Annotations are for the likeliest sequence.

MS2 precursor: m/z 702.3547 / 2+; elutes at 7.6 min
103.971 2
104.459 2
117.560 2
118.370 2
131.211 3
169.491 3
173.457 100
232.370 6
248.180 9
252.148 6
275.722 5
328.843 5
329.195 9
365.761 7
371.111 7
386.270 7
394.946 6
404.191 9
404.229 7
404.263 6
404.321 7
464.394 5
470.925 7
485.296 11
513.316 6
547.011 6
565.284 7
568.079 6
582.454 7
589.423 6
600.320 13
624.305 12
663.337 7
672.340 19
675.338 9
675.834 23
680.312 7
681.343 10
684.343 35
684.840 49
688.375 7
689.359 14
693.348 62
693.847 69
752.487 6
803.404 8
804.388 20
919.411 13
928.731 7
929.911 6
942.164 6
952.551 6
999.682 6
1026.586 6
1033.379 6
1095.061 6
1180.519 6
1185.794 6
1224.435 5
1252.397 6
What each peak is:
329.195: y3 +GPR
485.296: y4 +R
600.320: y5 +D
386.270: b1 +[TMT6plex]-R
689.359: b4 +GMD
804.388: b5 +D
919.411: b6 +D
672.340: b4-17
693.348: precursor-18^2
693.847: precursor-17^2
Top candidate: [TMT6plex]-RGMDDDRGPR
How sure: near certain
Calculated monoisotopic mass: 1402.6938 Da
Mass error: +0.7 ppm
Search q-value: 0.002
Protein: Eukaryotic translation initiation factor 3 subunit A (EIF3A, Q14152)
Species: Homo sapiens

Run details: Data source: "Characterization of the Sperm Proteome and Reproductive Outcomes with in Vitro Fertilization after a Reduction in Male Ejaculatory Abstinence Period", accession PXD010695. The sample originates from Homo sapiens. Sample details: material: sperm from semen; clinical group: normal. enzyme=trypsin. The measurements used Orbitrap Fusion as the mass spectrometer and HCD for fragmentation.